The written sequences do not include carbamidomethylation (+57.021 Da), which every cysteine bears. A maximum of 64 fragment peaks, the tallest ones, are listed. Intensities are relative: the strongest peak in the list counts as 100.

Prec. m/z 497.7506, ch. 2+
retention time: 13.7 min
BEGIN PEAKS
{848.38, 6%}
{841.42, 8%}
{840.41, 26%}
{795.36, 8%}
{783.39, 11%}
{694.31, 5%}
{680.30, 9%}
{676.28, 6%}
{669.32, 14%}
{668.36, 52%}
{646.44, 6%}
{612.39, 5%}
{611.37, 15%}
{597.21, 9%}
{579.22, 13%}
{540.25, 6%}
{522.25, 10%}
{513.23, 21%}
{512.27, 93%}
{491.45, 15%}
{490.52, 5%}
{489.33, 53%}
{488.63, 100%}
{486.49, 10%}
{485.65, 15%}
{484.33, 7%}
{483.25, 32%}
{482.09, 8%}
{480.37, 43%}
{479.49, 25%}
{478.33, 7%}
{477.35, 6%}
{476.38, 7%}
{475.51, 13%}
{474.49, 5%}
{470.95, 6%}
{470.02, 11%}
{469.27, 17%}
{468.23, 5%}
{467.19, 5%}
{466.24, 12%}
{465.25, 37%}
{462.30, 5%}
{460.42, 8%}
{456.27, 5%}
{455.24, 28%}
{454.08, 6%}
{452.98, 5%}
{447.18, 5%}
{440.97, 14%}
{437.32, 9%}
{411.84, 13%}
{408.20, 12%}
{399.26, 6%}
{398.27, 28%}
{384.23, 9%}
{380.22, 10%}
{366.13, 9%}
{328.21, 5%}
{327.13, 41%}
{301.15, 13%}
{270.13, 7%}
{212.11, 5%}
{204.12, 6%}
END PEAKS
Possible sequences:
1) GPGDGVGGPPGK	secure, 99%
Modifications: none; Formula: C42H67N13O15; Precursor error: -1.3 ppm; Cleavages seen: 11 of 11; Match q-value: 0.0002; Cleavage: one end was not made by the enzyme; Residues whose order the peaks leave open: none
Interpreted peaks:
  204.12 y2
  212.11 b3
  301.15 y3
  327.13 b4
  366.13 b5-H2O
  380.22 y4-H2O
  384.23 b5
  398.27 y4
  399.26 y4 iso1
  437.32 y5-H2O
  455.24 y5
  456.27 y5 iso1
  465.25 b6-H2O
  466.24 b6-H2O iso1
  469.27 y11++
  483.25 b6
  484.33 b6 iso1
  488.63 parent-H2O++
  512.27 y6
  513.23 y6 iso1
  522.25 b7-H2O
  540.25 b7
  579.22 b8-H2O
  597.21 b8
  611.37 y7
  612.39 y7 iso1
  668.36 y8
  669.32 y8 iso1
  676.28 b9-H2O
  694.31 b9
  783.39 y9
  840.41 y10
  841.42 y10 iso1
  848.38 b11

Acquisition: Conditions of this sample: run type: standard; material: synthetic tryptic peptide pool. Acquisition details: instrument Orbitrap Fusion ETD, fragmentation CID. Expect fragment mass errors of up to 0.5 m/z. These are synthetic peptides, not a digest.